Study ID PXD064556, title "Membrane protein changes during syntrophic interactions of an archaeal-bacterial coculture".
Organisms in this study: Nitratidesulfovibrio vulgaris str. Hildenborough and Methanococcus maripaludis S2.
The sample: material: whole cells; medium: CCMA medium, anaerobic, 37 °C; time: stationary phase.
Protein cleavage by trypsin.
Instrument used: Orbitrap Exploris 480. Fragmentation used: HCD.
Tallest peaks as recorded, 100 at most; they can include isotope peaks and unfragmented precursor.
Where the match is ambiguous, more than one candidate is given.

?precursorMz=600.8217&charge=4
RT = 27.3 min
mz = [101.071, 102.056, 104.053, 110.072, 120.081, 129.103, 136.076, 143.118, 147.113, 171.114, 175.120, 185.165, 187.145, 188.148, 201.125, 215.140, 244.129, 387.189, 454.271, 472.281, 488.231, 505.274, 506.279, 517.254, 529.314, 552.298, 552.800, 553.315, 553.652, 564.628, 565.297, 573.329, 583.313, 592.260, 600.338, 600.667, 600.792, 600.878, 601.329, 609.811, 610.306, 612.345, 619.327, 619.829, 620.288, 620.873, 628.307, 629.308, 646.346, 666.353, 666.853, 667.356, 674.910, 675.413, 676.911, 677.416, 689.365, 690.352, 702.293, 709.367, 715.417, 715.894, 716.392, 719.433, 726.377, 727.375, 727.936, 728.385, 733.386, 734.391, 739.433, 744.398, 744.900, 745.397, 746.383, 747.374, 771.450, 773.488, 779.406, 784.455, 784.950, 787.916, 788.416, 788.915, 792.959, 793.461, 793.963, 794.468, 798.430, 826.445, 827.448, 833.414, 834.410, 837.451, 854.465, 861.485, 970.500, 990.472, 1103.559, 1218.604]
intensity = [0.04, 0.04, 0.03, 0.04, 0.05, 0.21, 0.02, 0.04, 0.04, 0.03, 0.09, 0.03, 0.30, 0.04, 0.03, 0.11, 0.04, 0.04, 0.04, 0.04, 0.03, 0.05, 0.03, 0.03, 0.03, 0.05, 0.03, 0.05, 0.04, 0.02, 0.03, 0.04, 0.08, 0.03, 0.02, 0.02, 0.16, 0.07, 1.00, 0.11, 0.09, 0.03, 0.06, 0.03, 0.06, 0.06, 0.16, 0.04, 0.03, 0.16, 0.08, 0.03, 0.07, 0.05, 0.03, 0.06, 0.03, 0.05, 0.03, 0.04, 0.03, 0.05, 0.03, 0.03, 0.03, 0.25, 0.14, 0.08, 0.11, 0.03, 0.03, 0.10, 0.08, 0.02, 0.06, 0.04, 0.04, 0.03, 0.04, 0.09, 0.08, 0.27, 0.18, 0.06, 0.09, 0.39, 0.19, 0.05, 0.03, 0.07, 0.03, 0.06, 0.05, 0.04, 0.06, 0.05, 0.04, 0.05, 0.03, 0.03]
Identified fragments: 175.120 (y1 +R) | 505.274 (y4 +QTT) | 733.386 (y6 +LD) | 861.485 (y7 +K) | 552.298 (y9^2 +NQ) | 1218.604 (y10 +D) | 609.811 (y10^2) | 666.353 (y11^2 +L) | 715.894 (y12^2 +V) | 744.398 (y13^2 +G) | 787.916 (y14^2 +S) | 837.451 (y15^2 +V) | 628.307 (b5) | 727.375 (b6 +V) | 826.445 (b7 +V) | 970.500 (b9 +SG) | 779.406 (y14-NH3^2) | 709.367 (b6-H2O) | 583.313 (b11-NH3^2) | 102.056 (a1) | 244.129 (VSG internal) | 101.071 (immonium Q) | 506.279 (y4+i) | 552.800 (y9^2+i) | 629.308 (b5+i) | 666.853 (y11^2+i) | 667.356 (y11^2+2i) | 716.392 (y12^2+i) | 728.385 (b6+i) | 734.391 (y6+i) | 744.900 (y13^2+i) | 745.397 (y13^2+2i) | 788.416 (y14^2+i) | 788.915 (y14^2+2i) | 827.448 (b7+i)
Best candidate: ENRLDVVSGVLDNQKLDQTTR (prob. 99%)
Mods: none
Molecular formula: C99H170N32O37
Calculated mass: 2399.2405 Da
Precursor error: +7.2 ppm
Bonds covered: 12 of 20
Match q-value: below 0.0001
Source protein: Flagellar hook-associated protein FlgL, putative (DVU_0520, Q72EP9)
Organism: Nitratidesulfovibrio vulgaris